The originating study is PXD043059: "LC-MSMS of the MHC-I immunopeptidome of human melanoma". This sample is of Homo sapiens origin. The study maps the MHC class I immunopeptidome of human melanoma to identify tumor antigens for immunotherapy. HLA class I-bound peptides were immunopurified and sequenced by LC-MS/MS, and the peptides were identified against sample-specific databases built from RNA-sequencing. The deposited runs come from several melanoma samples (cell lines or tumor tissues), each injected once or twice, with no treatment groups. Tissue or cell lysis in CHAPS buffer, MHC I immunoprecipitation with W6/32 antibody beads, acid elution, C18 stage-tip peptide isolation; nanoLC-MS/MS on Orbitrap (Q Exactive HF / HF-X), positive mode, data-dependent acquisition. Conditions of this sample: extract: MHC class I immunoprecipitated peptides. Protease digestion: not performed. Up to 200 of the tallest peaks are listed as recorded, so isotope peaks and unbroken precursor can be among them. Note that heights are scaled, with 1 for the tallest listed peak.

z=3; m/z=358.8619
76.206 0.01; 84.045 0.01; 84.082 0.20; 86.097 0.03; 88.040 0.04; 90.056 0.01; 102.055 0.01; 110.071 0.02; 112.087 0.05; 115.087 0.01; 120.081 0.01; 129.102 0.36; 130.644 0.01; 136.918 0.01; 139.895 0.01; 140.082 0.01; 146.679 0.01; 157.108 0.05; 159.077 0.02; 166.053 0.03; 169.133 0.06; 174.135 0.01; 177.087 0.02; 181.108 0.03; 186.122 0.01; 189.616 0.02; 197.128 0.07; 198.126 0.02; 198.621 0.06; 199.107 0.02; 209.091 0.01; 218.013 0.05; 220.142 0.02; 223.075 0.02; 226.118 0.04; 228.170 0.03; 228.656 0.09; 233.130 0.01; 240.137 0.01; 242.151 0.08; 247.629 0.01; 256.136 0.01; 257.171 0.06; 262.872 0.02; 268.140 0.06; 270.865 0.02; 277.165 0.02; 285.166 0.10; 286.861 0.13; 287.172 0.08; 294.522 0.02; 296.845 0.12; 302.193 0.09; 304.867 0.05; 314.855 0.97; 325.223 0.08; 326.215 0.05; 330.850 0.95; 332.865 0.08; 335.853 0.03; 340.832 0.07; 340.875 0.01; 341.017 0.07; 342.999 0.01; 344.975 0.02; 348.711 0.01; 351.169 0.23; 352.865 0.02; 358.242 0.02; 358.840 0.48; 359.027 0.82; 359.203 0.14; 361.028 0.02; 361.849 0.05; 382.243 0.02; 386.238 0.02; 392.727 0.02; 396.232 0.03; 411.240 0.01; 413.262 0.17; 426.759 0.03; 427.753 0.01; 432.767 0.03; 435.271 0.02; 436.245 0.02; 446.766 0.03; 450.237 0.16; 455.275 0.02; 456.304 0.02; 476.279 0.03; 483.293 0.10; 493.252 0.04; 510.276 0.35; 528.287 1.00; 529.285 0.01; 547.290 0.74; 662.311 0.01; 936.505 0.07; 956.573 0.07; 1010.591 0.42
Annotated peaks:
y1: 166.05
y2: 223.08
y3: 351.17
y4: 450.24
y5: 547.29
y6: 662.31
b2: 285.17
b3: 413.26
b4: 528.29
b7²⁺: 426.76
y1-CH4SO: 102.06
y2-CH4SO: 159.08
y3-CH4SO: 287.17
y4-CH4SO: 386.24
y5-CH4SO: 483.29
b2-NH3: 268.14
b3-NH3: 396.23
b3-H2O²⁺: 198.13
b3-NH3²⁺: 198.62
b4-H2O: 510.28
b4-NH3²⁺: 256.14
a2: 257.17
internal-PVK: 325.22
internal-PVKG: 382.24
immonium Q-NH3: 84.05
immonium K-NH3: 84.08
immonium D: 88.04
immonium R-NH3: 112.09
Top candidate: RQKDPVKGM[Oxidation]
Certainty: 99%
PTMs: oxidation on M9
Elemental formula: C44H79N15O14S
Intensity explained: 37%
Bonds covered: 7 of 8
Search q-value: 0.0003
Species: Homo sapiens